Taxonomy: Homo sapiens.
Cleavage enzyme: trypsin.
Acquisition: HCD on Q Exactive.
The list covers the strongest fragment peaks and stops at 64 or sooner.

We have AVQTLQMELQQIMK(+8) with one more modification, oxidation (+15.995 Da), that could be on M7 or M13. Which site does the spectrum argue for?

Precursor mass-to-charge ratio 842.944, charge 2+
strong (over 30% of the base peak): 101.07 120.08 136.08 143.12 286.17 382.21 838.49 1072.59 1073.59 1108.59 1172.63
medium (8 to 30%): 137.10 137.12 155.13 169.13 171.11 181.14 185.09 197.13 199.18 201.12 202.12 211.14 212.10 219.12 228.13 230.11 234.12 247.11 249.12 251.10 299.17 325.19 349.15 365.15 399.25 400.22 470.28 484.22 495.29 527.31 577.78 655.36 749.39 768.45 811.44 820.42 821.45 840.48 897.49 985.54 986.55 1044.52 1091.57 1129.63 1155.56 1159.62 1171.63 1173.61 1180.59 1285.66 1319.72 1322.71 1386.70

Answer: M7 (AVQTLQM(ox)ELQQIMK(+8)). The observation of y2 at 286.17, y3 at 399.25 and y5 at 655.36 is consistent with M7 and inconsistent with M13.

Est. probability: 0.99
Annotation:
101.07 Imm-Q
137.12 y1-H2O
143.12 a2
155.13 y1
171.11 b2
286.17 y2
299.17 b3
382.21 b4-H2O
399.25 y3
400.22 b4
495.29 b5-H2O
527.31 y4
577.78 y9-H2O²⁺
655.36 y5
749.39 y12-NH3²⁺
768.45 y6
897.49 y7
1044.52 y8
1108.59 y9-CH4SO
1155.56 y9-NH3
1285.66 y10
1322.71 y11-CH4SO
1386.70 y11